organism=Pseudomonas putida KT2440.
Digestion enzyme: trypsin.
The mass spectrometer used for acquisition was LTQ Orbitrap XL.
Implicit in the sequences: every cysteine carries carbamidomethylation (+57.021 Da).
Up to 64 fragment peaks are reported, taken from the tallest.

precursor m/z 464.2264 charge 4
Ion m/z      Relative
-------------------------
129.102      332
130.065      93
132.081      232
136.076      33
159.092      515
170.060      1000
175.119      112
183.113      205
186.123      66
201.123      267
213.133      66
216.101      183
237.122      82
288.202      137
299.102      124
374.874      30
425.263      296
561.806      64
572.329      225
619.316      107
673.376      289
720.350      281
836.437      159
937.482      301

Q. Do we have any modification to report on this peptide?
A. No modification to report.

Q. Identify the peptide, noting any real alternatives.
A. WEVSDDGKTYTFHLR [confident]

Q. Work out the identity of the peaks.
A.
ion	m/z
immonium Y	136.076
immonium W	159.092
y1	175.119
int(GK)	186.123
y3 2+	213.133
y2	288.202
y9 3+	374.874
y3	425.263
y9 2+	561.806
y4	572.329
y10 2+	619.316
y5	673.376
y12 2+	720.350
y6	836.437
y7	937.482